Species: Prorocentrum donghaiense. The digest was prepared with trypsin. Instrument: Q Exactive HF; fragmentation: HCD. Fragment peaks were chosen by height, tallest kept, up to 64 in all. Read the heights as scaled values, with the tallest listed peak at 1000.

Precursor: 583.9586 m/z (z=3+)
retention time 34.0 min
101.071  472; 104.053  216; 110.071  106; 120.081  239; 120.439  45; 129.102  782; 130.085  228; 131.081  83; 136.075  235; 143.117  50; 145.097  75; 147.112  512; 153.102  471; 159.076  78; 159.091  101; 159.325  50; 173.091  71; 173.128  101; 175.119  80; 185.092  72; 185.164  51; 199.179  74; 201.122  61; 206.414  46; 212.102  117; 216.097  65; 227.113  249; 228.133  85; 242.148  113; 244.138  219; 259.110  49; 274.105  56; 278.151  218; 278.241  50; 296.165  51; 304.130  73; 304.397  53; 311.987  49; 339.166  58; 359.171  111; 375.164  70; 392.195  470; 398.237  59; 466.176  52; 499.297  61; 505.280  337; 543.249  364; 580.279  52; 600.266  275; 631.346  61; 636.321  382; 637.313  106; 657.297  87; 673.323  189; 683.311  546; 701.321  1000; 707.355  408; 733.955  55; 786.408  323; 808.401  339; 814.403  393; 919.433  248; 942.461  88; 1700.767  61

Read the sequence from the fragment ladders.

The neutral mass of the precursor (m/z 583.9586, 3+) is 1748.854 Da.

y ladder (C-terminus first), start = water + proton (19.018):
y1 147.112: +128.094 = K
y2 278.151: +131.039 = M
y3 392.195: +114.044 = N
y4 505.280: +113.085 = L/I
y5 636.321: +131.041 = M
y6 707.355: +71.034 = A
y7 808.401: +101.046 = T
From the final y ion to the full peptide (MH+): 941.46 = residues left unassigned

b ions read from the N-terminal end; the starting point is a proton (1.007):
b2 244.138: +243.131 = a gap, perhaps D + K, or R + S
b 543.249: +299.111 = residues left unassigned
b 600.266: +57.017 = G
b 701.321: +101.055 = T
b 814.403: +113.082 = L/I
b 942.461: +128.058 = Q

The steps fix <243.131><299.111>GTLQTAMLNMK, where a mass stands for residues that they leave open. L is written for L/I.

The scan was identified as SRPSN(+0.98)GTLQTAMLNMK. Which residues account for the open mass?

243.131 = SR (calculated 243.133)
299.111 = PSN(+0.98) (calculated 299.112)
The whole peptide comes to 1748.855 Da, against 1748.854 measured.

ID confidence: highly likely, 95%
Labelled peaks: Q immonium 101.071; M immonium 104.053; y1-18 129.102; y1-17 130.085; internal-GT-28 131.081; internal-TA-28 145.097; y1 147.112; internal-GT 159.076; internal-TA 173.091; internal-PS 185.092; b2-17 227.113; internal-LN 228.133; internal-LQ 242.148; b2 244.138; internal-N(+0.98)GT 274.105; y2 278.151; internal-TAM 304.130; internal-MLN 359.171; y3-17 375.164; y3 392.195; y4 505.280; b5 543.249; b6 600.266; y5 636.321; a7 673.323; b7-18 683.311; b7 701.321; y6 707.355; a8 786.408; y7 808.401; b8 814.403; y8-17 919.433; b9 942.461